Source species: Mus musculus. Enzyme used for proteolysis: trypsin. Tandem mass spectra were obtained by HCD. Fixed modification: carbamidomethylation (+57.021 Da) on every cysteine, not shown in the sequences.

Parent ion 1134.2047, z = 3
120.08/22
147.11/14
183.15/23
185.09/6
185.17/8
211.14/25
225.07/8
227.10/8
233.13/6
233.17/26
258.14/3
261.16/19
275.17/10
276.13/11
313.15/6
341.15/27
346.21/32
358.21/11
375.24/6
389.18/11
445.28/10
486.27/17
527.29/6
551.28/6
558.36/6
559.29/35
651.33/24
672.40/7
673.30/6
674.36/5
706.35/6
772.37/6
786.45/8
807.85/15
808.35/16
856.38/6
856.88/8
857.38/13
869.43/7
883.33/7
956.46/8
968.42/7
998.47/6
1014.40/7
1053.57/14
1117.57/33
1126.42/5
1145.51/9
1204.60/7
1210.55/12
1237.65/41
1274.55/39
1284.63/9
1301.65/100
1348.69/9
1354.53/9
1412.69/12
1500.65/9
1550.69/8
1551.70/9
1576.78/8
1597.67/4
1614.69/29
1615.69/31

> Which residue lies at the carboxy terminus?
Lysine [K].

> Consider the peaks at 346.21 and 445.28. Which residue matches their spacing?
A residue mass of 99.07, that of valine (V), matches the observed gap of 99.07.

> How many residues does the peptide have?
29 residues.

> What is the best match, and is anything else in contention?
FILDGWHEM(ox)EPENPLFQPSPSM(ox)NNLVAQK (confidence 99%)

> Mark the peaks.
imm(F)	120.08
y1	147.11
int PL-CO	183.15
int PS	185.09
int PL	211.14
int EP	227.10
a2	233.17
y2-NH3	258.14
b2	261.16
y2	275.17
int FQ	276.13
int QPS	313.15
int PEN	341.15
y3	346.21
int PLF	358.21
y4	445.28
int PLFQ	486.27
y10-CH4SO 2+	527.29
int PENPL	551.28
y5	558.36
y10 2+	559.29
y12 2+	651.33
y6	672.40
int PSM(ox)NNL	673.30
y13-H2O 2+	706.35
y7	786.45
b13 2+	807.85
b13 2+ iso1	808.35
b14 2+	856.38
b14 2+ iso1	856.88
b14 2+ iso2	857.38
b7	869.43
b8	998.47
y10-CH4SO	1053.57
y10	1117.57
b9	1145.51
y11	1204.60
b10-CH4SO	1210.55
y12-CH4SO	1237.65
b10	1274.55
y12-NH3	1284.63
y12	1301.65
y13-NH3	1412.69
b12	1500.65
b13-CH4SO	1550.69
b13-CH4SO iso1	1551.70
y14	1576.78
b13-NH3	1597.67
b13	1614.69
b13 iso1	1615.69

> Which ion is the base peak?
The peak at m/z 1301.65 belongs to y12, i.e. the last 12 residues (PSPSMNNLVAQK), charge 1+.

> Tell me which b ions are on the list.
b2, b7, b8, b9, b10, b12, b13 and b14.